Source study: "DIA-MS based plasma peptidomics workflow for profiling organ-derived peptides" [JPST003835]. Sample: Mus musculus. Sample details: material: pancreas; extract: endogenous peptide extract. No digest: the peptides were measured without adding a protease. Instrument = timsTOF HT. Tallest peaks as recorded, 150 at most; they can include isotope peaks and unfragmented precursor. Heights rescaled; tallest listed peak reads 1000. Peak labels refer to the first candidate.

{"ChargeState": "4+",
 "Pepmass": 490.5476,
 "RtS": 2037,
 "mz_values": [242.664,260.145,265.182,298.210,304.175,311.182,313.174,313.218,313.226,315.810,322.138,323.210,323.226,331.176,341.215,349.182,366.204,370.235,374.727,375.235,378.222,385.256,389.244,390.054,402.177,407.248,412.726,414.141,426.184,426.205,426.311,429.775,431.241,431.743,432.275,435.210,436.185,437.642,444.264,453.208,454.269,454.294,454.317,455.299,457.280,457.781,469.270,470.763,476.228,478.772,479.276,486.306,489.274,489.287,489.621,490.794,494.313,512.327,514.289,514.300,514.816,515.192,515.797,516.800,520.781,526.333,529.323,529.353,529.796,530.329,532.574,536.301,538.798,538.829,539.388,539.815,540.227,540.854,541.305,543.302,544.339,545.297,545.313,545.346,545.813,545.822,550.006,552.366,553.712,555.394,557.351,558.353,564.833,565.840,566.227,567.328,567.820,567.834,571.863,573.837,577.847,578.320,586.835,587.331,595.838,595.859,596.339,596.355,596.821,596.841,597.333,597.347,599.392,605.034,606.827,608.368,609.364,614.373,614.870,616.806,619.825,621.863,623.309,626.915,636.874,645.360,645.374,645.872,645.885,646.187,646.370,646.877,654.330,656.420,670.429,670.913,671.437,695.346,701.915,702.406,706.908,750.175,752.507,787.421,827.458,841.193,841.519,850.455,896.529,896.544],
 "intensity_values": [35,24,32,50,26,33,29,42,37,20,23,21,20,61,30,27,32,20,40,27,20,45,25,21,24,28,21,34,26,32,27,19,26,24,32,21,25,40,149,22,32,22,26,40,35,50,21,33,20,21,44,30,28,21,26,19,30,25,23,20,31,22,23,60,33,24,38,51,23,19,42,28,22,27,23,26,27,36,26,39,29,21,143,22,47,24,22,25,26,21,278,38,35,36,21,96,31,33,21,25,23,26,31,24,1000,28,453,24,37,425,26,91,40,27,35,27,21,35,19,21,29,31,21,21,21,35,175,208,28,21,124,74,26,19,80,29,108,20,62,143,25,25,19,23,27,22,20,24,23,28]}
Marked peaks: 260.145 b2, 313.174 b3-H2O, 313.226 internal KAL, 322.138 internal YGT, 385.256 b7 2+, 426.311 internal KALI, 444.264 b4, 454.269 b13 3+, 457.280 y8 2+, 486.306 y4, 529.353 a5, 557.351 b5, 558.353 b5 iso1, 567.328 y10 2+, 567.834 y10 2+ iso1, 586.835 y11-H2O 2+, 595.838 y11 2+, 596.339 y11 2+ iso1, 596.841 y11 2+ iso2, 597.347 y11 2+ iso3, 599.392 y5, 645.374 y12 2+, 645.872 y12 2+ iso1, 646.370 y12 2+ iso2, 646.877 y12 2+ iso3, 670.429 b6, 701.915 y13 2+, 896.529 y8-NH3
Call: MKALILVGGYGTRLRPLT
Assignment confidence: 99%
Modifications: none
Calculated monoisotopic mass: 1958.1499 Da
Error: +5.8 ppm
Intensity explained: 50%
From protein: Mannose-1-phosphate guanylyltransferase catalytic subunit beta (Gmppb, Q8BTZ7)
Location: 1-18
Taxon: Mus musculus
Neutral mass: 1958.161 Da